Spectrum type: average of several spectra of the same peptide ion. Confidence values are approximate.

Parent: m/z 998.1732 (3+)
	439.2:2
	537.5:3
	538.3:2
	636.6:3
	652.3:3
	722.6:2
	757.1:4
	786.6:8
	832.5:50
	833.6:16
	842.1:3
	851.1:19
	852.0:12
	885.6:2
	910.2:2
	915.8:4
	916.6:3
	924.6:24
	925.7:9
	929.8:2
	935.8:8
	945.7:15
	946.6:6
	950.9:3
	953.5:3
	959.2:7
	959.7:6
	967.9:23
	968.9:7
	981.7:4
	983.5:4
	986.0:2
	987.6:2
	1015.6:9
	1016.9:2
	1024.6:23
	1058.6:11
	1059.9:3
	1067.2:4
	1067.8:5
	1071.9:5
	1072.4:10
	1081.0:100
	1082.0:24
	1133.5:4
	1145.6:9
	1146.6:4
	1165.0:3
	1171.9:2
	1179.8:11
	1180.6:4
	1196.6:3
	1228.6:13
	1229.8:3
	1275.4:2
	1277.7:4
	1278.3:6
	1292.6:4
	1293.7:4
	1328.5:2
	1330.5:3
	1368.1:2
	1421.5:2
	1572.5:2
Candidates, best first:
* TSHLGRPTEGEYNEEFSLLPVVNYLK (confidence 0.90)
Chemical formula: C135H206N34O43
Backbone bonds with an ion: 10 of 25
Protein: Phosphoglycerate kinase (pgk, P0A799)
Residues: 57-82
Organism: Escherichia coli
Explained peaks:
  439.2 b4
  652.3 b6
  786.6 b14(2+) or b21(3+)
  832.5 y7
  833.6 y7 M+1
  851.1 b15(2+)
  924.6 b16(2+)
  935.8 y24(3+)
  945.7 y8
  946.6 y8 M+1
  967.9 b17(2+)
  1015.6 b18-18(2+)
  1024.6 b18(2+)
  1058.6 y9
  1081.0 b19(2+)
  1145.6 y10
  1146.6 y10 M+1
  1228.6 b22(2+)
  1277.7 y22(2+)
  1292.6 y11
  1328.5 b12

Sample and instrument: The biological material was derived from Escherichia coli. Fragmentation | CID. Low-resolution MS/MS; allow 0.5 m/z on fragment masses.